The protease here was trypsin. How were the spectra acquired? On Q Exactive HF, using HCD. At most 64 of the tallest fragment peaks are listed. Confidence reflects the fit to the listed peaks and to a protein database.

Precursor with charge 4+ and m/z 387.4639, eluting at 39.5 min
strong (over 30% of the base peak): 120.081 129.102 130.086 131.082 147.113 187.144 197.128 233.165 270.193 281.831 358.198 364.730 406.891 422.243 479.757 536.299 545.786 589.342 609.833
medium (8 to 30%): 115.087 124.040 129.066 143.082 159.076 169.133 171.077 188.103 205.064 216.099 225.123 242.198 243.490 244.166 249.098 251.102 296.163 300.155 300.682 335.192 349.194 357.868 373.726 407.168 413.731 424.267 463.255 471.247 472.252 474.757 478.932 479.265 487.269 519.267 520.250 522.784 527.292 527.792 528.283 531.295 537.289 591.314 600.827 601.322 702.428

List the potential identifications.
  NTLFIDDRRTPAK 99%

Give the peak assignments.
120.081 imm(F), 129.102 y1-H2O, 130.086 y1-NH3, 147.113 y1, 188.103 a2, 216.099 b2, 243.490 y6 3+, 281.831 y7 3+, 357.868 y9 3+, 364.730 y6 2+, 406.891 y10 3+, 413.731 y7-NH3 2+, 422.243 y7 2+, 471.247 y8-NH3 2+, 479.757 y8 2+, 527.292 y9-H2O 2+, 527.792 y9-H2O 2+ iso1, 536.299 y9 2+, 600.827 y10-H2O 2+, 601.322 y10-NH3 2+, 609.833 y10 2+

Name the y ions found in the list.
y1, y6, y7, y8, y9 and y10.

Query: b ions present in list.
b2.

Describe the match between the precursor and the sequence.
That is an error of +0.1 ppm, since the calculated m/z is 387.4639.